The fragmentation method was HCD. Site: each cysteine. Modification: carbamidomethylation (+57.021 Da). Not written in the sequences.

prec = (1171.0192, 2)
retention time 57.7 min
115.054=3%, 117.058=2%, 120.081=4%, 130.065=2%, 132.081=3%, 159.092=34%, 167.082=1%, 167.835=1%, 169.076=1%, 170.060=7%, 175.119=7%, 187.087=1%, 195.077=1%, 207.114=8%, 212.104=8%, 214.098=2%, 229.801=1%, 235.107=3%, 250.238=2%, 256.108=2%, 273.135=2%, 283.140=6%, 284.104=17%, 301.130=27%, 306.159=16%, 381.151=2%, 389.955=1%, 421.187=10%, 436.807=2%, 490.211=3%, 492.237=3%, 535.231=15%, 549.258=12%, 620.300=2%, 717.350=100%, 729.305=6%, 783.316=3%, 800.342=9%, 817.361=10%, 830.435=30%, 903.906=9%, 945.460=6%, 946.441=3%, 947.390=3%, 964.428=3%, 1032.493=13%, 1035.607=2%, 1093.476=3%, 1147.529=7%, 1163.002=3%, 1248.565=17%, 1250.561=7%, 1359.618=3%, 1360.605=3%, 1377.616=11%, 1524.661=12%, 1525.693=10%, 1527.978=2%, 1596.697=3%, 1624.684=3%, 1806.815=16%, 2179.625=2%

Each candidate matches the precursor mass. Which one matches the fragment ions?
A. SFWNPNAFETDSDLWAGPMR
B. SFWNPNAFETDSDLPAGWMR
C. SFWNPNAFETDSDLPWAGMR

Result: B, SFWNPNAFETDSDLPAGWMR. Matched ions (b and y): 19 for A, 22 for B and 20 for C.

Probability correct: 0.99
Peak annotations:
ion	m/z
y1	175.12
y2	306.16
y3	492.24
y4	549.26
y5	620.30
y6	717.35
y7	830.44
y8	945.46
y9	1032.49
y10	1147.53
y11	1248.57
y12	1377.62
y13	1524.66
y16	1806.82
y16^2+	903.91
b2	235.11
b3	421.19
b4	535.23
b7	817.36
b8	964.43
b9	1093.48
b14	1624.68
y12-H2O	1359.62
y12-NH3	1360.61
b6-NH3	729.31
b7-NH3	800.34
b8-NH3	947.39
a2	207.11
a14	1596.70
internal NP	212.10
internal WN-CO	273.14
internal PNA	283.14
internal WN	301.13
immonium F	120.08
immonium W	159.09